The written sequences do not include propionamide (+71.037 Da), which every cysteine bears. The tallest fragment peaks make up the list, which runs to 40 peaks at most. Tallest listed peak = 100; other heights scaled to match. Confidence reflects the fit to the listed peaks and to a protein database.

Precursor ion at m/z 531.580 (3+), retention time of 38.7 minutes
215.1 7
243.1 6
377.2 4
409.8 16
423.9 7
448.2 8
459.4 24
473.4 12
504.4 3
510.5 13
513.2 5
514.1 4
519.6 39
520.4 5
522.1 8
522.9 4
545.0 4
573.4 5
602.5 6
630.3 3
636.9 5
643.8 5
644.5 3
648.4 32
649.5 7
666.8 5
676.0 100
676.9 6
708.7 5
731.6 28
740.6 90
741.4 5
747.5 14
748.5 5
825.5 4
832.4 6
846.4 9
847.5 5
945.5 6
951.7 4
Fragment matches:
a2	215.1
b2	243.1
y3	377.2
b7(2+)	423.9
b8(2+)	473.4
y5	519.6
y5 iso1	520.4
y10(2+)	545.0
b10(2+)	573.4
y11(2+)	602.5
y6-H2O	630.3
y6	648.4
y6 iso1	649.5
y12(2+)	676.0
y13-H2O(2+)	731.6
y13(2+)	740.6
y7	747.5
y7 iso1	748.5
b7	846.4
b7 iso1	847.5
b8	945.5
Interpretation: IEM[Oxidation]DHGFVEAATEK
Confidence: 0.99
Chemical formula: C68H105N17O25S; Theoretical neutral mass: 1591.7188 Da; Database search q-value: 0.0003; Protein match: UDP-N-acetylglucosamine 1-carboxyvinyltransferase (murA, Q18CL1); Residues: 143-156; Residues the ladder does not order: H5-F7, T12-K14

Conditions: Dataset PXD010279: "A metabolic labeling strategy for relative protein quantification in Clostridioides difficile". The sample is from Clostridioides difficile 630. Enzymatic digestion was performed using trypsin. Instrument used: LTQ Orbitrap Velos. Fragmentation used: CID. Fragment m/z values are accurate only to about 0.5.